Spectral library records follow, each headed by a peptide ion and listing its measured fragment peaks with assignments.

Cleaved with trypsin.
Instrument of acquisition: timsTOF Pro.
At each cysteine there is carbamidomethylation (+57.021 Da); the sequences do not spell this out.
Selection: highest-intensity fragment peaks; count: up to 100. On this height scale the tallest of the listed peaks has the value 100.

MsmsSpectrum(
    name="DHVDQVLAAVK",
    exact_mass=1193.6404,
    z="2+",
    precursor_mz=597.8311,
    peak_list={225.00: 1.9, 227.80: 2.8, 236.07: 21.2, 253.09: (9.2, "b2"), 271.15: 2.7, 313.18: 3.6, 317.21: (4.9, "y3"), 334.15: (6.8, "b3-H2O"), 343.16: (5.9, "int(VDQ)"), 347.18: 6.7, 352.17: (13.5, "b3"), 362.24: 5.8, 382.21: 12.2, 388.26: (15.9, "y4"), 389.72: 10.3, 405.72: 5.0, 433.68: 4.0, 439.71: 3.5, 442.23: (7.1, "int(VDQV)"), 449.17: (3.1, "b4-H2O"), 451.23: 5.4, 456.25: 3.7, 459.71: 3.3, 466.26: 3.7, 467.19: (4.1, "b4"), 469.68: 4.2, 474.64: 5.3, 475.67: 3.1, 484.24: 10.3, 485.70: 4.7, 499.76: 8.8, 501.34: (16.6, "y5"), 510.29: 2.7, 511.68: 4.7, 519.62: 5.7, 520.74: 5.7, 527.28: 8.5, 531.31: (4.9, "y10-H2O^2"), 532.26: 6.8, 536.79: 3.1, 538.22: 4.9, 538.62: 7.1, 543.65: 5.0, 550.23: 9.1, 556.32: 4.3, 564.29: 4.9, 577.23: (11.5, "b5-H2O"), 589.82: 13.3, 594.70: 2.0, 595.24: (41.7, "b5"), 600.41: (12.6, "y6"), 608.33: 4.0, 620.32: 7.1, 627.95: 2.4, 631.28: 5.0, 649.29: 4.9, 658.29: 5.4, 666.32: (12.5, "a6"), 676.29: (7.9, "b6-H2O"), 679.37: 5.8, 690.34: 10.1, 694.31: (79.5, "b6"), 697.39: 14.0, 709.34: 3.5, 710.45: 10.7, 712.38: 4.3, 730.47: 3.3, 767.35: 5.1, 779.38: 5.2, 791.40: 5.3, 797.46: 9.4, 804.82: 9.5, 806.11: 1.8, 807.40: (36.4, "b7"), 821.40: 1.9, 823.40: 3.1, 825.47: 5.0, 835.45: 10.2, 843.49: (70.1, "y8"), 860.43: (7.8, "b8-H2O"), 862.41: 3.6, 878.41: 28.8, 880.45: 8.9, 918.44: 13.6, 922.47: 4.5, 932.46: (4.4, "b9-NH3"), 935.40: 10.5, 942.56: (78.2, "y9"), 945.65: 2.0, 949.46: (41.3, "b9"), 952.69: 2.8, 953.54: 3.2, 966.51: 2.8, 1025.48: 5.3, 1049.54: 3.7, 1053.50: 4.4, 1071.56: 9.3, 1159.60: 12.1, 1176.63: 28.1, 1194.65: (100.0, "prec")}
)
P(correct): 99%

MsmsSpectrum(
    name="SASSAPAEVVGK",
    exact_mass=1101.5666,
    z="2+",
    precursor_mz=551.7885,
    peak_list={228.10: (19.0, "b3-H2O"), 247.11: 6.8, 256.09: 4.1, 267.12: 7.4, 273.13: 6.1, 281.12: 7.9, 283.16: 4.9, 287.13: 9.0, 298.14: 6.9, 298.21: 7.9, 303.20: (6.5, "y3"), 310.32: 1.8, 315.13: (9.0, "b4-H2O"), 325.10: 5.2, 333.14: (5.5, "b4"), 351.20: 4.8, 358.17: 12.8, 360.16: 9.4, 368.15: 4.7, 369.21: 10.8, 386.17: (4.7, "b5-H2O"), 396.70: 7.3, 397.21: (19.4, "int(PAEV)"), 398.66: 4.8, 402.27: (4.6, "y4"), 404.17: (6.5, "b5"), 412.18: 4.3, 416.64: 3.4, 436.22: 4.7, 454.20: 12.6, 463.75: (8.6, "y10-H2O^2"), 468.24: 14.0, 473.25: 7.1, 479.68: 4.7, 483.21: (6.2, "b6-H2O"), 496.28: (13.5, "int(PAEVV)"), 499.07: 5.3, 513.30: (17.4, "y5-H2O"), 525.30: 3.4, 531.29: 13.7, 532.72: 5.5, 533.32: 4.1, 537.26: 8.0, 542.27: 4.8, 546.30: 4.4, 568.24: 6.3, 583.31: 10.7, 596.27: 4.8, 597.25: 12.3, 602.34: (7.3, "y6"), 603.35: 12.2, 607.41: 8.9, 609.32: 7.7, 610.28: 3.5, 614.31: 8.6, 617.85: 10.4, 624.29: 6.0, 625.30: 13.7, 631.36: 7.7, 642.30: 6.2, 652.80: 16.0, 665.28: 3.3, 667.27: 8.5, 668.67: 1.7, 682.39: (11.0, "y7-NH3"), 699.40: (100.0, "y7"), 699.87: 5.4, 704.06: 2.2, 719.36: 6.7, 741.38: 5.5, 742.37: 12.0, 755.34: 6.4, 756.77: 8.2, 767.34: 3.8, 770.44: (41.1, "y8"), 805.56: 6.6, 808.39: 6.3, 817.33: 3.4, 822.44: 4.5, 840.46: 5.7, 857.47: (55.1, "y9"), 858.01: 1.7, 860.44: 7.7, 861.01: 1.7, 873.49: 4.5, 882.52: 6.7, 909.47: 9.1, 916.47: 10.6, 926.49: (4.8, "y10-H2O"), 928.50: 3.4, 943.78: 4.4, 944.50: (74.6, "y10"), 978.48: 3.9, 1015.54: (5.6, "y11"), 1057.53: 4.7, 1075.54: 3.5, 1891.99: 5.5}
)
P(correct): 99%

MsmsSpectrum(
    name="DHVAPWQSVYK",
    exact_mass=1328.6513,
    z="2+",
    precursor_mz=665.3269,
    peak_list={253.09: (13.7, "b2"), 256.11: 5.7, 278.09: 3.6, 295.10: 4.7, 308.13: 3.8, 327.14: 5.8, 352.16: (4.8, "b3"), 357.21: 2.9, 371.19: 2.9, 412.20: (5.6, "int(PWQ)"), 423.20: (17.0, "b4"), 424.14: 4.5, 430.20: 3.2, 438.71: 3.1, 442.27: 4.5, 452.71: 7.3, 483.75: 5.4, 497.28: 7.0, 507.20: 2.9, 512.21: 3.4, 516.27: 3.5, 519.61: 3.6, 525.24: 3.3, 535.28: 8.2, 543.66: 4.7, 544.26: 3.6, 547.66: 4.4, 560.30: 2.8, 565.60: 6.7, 566.67: 3.7, 570.26: 2.9, 570.79: 6.9, 580.78: 3.5, 583.32: 3.7, 588.34: 2.5, 595.30: 2.6, 598.30: 2.6, 621.82: 2.8, 624.33: (3.8, "y5"), 628.83: 4.7, 639.78: 4.0, 645.33: 3.3, 648.32: 10.3, 648.68: 6.1, 652.34: 2.8, 657.32: 2.7, 675.30: 7.7, 681.38: 5.0, 687.39: 3.4, 688.32: (2.9, "b6-H2O"), 694.23: 3.0, 719.85: 3.4, 743.27: 3.4, 750.39: 2.8, 763.44: 3.4, 768.39: 3.4, 782.37: 3.0, 790.40: 3.9, 794.41: 3.1, 802.46: 2.9, 804.41: 3.1, 810.38: 4.4, 821.39: 4.4, 824.35: 3.4, 826.43: 2.6, 828.43: 4.1, 834.37: (3.1, "b7"), 836.39: 2.9, 857.47: 5.2, 858.42: 4.8, 860.92: 4.1, 871.40: 5.8, 874.42: 3.4, 889.44: (3.4, "y7-H2O"), 898.42: 3.0, 905.39: 3.5, 907.46: (56.0, "y7"), 920.39: 5.4, 946.47: 3.6, 947.45: 9.0, 958.47: 11.2, 960.53: 2.6, 966.45: 8.7, 978.50: (30.9, "y8"), 980.51: 4.6, 985.31: 3.3, 993.49: 6.7, 1001.43: 3.8, 1020.47: (4.1, "b9"), 1069.53: 4.2, 1075.51: 3.1, 1077.56: (24.0, "y9"), 1080.57: 4.6, 1087.57: 4.4, 1111.45: 5.4, 1164.57: 3.6, 1183.53: (5.1, "b10"), 1311.64: 33.2, 1329.66: 100.0, 1366.67: 3.4}
)
P(correct): 99%

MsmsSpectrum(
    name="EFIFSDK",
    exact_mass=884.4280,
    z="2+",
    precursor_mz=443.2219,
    peak_list={214.20: 6.3, 226.12: 4.0, 232.10: 5.0, 233.16: 4.0, 242.08: 4.7, 245.10: 6.2, 248.27: 5.1, 249.12: (15.0, "a2"), 251.13: 4.8, 262.14: 6.2, 297.12: 5.0, 301.15: 5.5, 304.16: 5.0, 313.14: 4.4, 327.27: 13.7, 331.16: (2.4, "y3-H2O"), 335.12: 6.9, 349.17: (53.2, "y3"), 350.17: 11.9, 355.28: 14.1, 359.16: 12.2, 361.18: 3.7, 370.25: 7.3, 379.16: 4.3, 384.61: 5.7, 396.07: 5.4, 408.08: 5.5, 412.33: 4.3, 415.22: 10.4, 426.33: 3.7, 430.14: 3.7, 432.23: 6.5, 439.11: 3.6, 440.32: 21.2, 448.21: 52.3, 451.22: 5.1, 452.33: 2.8, 454.33: 10.7, 461.12: 4.5, 461.23: 9.1, 463.22: 4.4, 467.24: 3.6, 478.23: (18.5, "y4-H2O"), 480.65: 4.1, 481.39: 5.5, 483.33: 6.8, 485.20: 5.9, 487.25: 7.5, 491.36: 4.5, 496.23: (100.0, "y4"), 499.24: 2.2, 499.35: 2.9, 499.72: 4.1, 501.04: 3.1, 501.29: 4.7, 508.38: 5.7, 525.29: 7.7, 525.41: 21.4, 530.30: 5.1, 535.39: 6.4, 545.23: 1.8, 553.41: 23.3, 556.22: 10.5, 563.24: 27.4, 574.28: 7.5, 581.28: 8.7, 591.24: 2.9, 593.48: 11.6, 594.47: 4.1, 598.28: 10.1, 599.27: 2.2, 609.25: 6.5, 609.32: (90.6, "y5"), 611.56: 3.6, 612.33: 7.7, 614.39: 5.5, 638.49: 8.2, 642.24: 5.1, 643.27: 12.2, 658.36: 6.4, 660.09: 3.8, 660.29: 97.0, 662.31: 9.9, 663.25: 8.0, 666.50: 3.1, 677.39: 5.2, 688.36: 4.4, 691.34: 5.5, 706.38: 4.6, 756.39: (6.3, "y6"), 773.37: 7.9, 787.39: 6.0, 807.44: 4.9, 838.47: 5.7, 844.40: 3.6, 878.58: 4.8, 889.50: 5.4, 943.49: 5.5, 971.36: 11.6, 1091.41: 3.7}
)
P(correct): 99%

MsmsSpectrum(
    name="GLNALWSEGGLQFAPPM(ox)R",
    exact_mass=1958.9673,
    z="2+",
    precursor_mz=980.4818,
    peak_list={246.16: 6.5, 299.17: (6.6, "int(LNA)"), 356.19: (25.3, "b4"), 393.23: 5.4, 424.25: 21.6, 428.23: 7.3, 441.29: 6.3, 452.26: (30.0, "b5-NH3"), 469.28: (12.9, "b5"), 480.23: 6.6, 485.24: 10.5, 497.26: 10.0, 509.27: 6.0, 516.25: (100.0, "y4"), 517.31: 12.5, 518.26: 24.5, 523.30: (7.1, "y5-CH4SO"), 525.24: 6.8, 542.28: 6.7, 555.26: 8.4, 556.33: 11.3, 583.33: 15.4, 587.30: (36.3, "y5"), 589.29: 25.6, 591.33: 9.8, 597.28: 7.5, 610.33: 17.9, 627.36: (28.3, "a6"), 638.32: (42.2, "b6-NH3"), 655.34: (14.5, "b6"), 656.35: 22.9, 667.34: 12.3, 671.37: 10.7, 678.40: 9.4, 681.37: 5.7, 682.31: 5.7, 685.33: 6.4, 708.34: 5.5, 714.33: 6.8, 719.37: 14.0, 724.30: 10.5, 725.35: (8.2, "b7-NH3"), 734.36: (36.0, "y6"), 739.37: 7.0, 742.39: (8.9, "b7"), 759.40: 6.2, 787.42: 8.7, 798.34: 5.8, 799.40: 8.9, 812.42: 7.0, 826.39: 11.4, 832.42: 7.7, 845.41: (8.5, "y7-NH3"), 851.41: 6.3, 853.39: 24.2, 862.42: (17.9, "y7"), 864.42: 9.9, 883.56: 14.7, 884.50: 5.5, 906.43: 14.6, 911.75: 11.4, 921.35: 6.1, 922.44: 10.8, 928.46: (17.4, "b9"), 940.99: 10.3, 964.47: 11.1, 975.52: (10.8, "y8"), 985.47: (12.6, "b10"), 1022.51: 8.5, 1032.53: (12.7, "y9"), 1037.51: 8.2, 1082.58: 5.7, 1085.53: 11.4, 1089.55: (48.2, "y10"), 1117.55: 7.8, 1145.51: 6.4, 1158.60: 7.8, 1162.58: 12.6, 1173.65: 10.3, 1201.55: (6.5, "y11-NH3"), 1204.57: 14.7, 1213.55: 8.4, 1218.59: (32.7, "y11"), 1222.59: 8.2, 1241.63: (32.4, "y12-CH4SO"), 1246.71: 6.2, 1256.59: 8.8, 1275.62: 7.7, 1288.59: (6.2, "y12-NH3"), 1305.63: (46.3, "y12"), 1331.72: 6.4, 1373.68: (7.1, "b13"), 1426.71: (14.5, "b14-H2O"), 1444.72: (69.0, "b14"), 1491.72: (81.0, "y13"), 1492.69: 21.9, 1543.73: 9.3, 1941.92: 38.3, 1959.98: (98.0, "prec"), 1961.99: 7.4}
)
P(correct): 99%

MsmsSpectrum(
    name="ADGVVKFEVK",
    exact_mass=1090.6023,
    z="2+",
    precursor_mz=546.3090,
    peak_list={244.10: (23.8, "b3"), 246.18: (7.1, "y2"), 272.12: 8.8, 298.14: 5.6, 299.21: 12.1, 315.16: (22.3, "a4"), 343.16: (9.3, "b4"), 359.20: (10.0, "b7^2"), 363.77: 14.2, 375.22: (10.2, "y3"), 397.20: 10.8, 401.73: 15.6, 405.22: 18.2, 410.73: 13.4, 424.78: 23.7, 431.24: 2.6, 444.64: 14.2, 446.69: 17.8, 447.68: 4.5, 449.67: 13.0, 454.86: 3.7, 457.65: 7.3, 459.88: 11.3, 463.76: 23.8, 469.70: 7.2, 487.67: 10.9, 504.28: (66.1, "y4-H2O"), 506.28: 10.2, 510.79: (17.1, "y9^2"), 512.33: 15.4, 522.29: (36.2, "y4"), 556.26: 10.5, 585.33: 25.2, 586.34: 7.6, 603.34: 29.4, 603.51: 1.4, 621.30: 14.7, 629.35: 14.4, 631.37: 14.7, 647.36: 9.0, 650.39: (100.0, "y5"), 652.91: 6.3, 660.38: 25.5, 679.33: 15.2, 699.37: (11.2, "b7-H2O"), 700.33: 4.0, 701.41: 16.6, 715.42: 15.5, 717.39: (8.8, "b7"), 718.40: 21.0, 719.38: 14.9, 729.36: 12.9, 736.01: 1.4, 745.38: 8.2, 749.44: (80.1, "y6"), 752.46: 3.5, 760.42: 8.8, 767.40: 19.9, 775.39: 32.2, 818.43: 17.4, 833.43: 5.0, 846.43: (43.1, "b8"), 848.53: (22.3, "y7"), 849.35: 9.7, 850.52: 6.9, 865.42: 24.5, 874.46: 12.9, 892.47: 8.4, 905.52: 66.6, 905.69: 3.6, 906.54: 49.1, 917.96: 5.9, 927.50: (13.9, "b9-H2O"), 945.50: (16.6, "b9"), 993.57: 14.2, 1012.51: 28.9, 1020.54: 10.1, 1073.58: 59.2, 1092.58: 97.9}
)
P(correct): 99%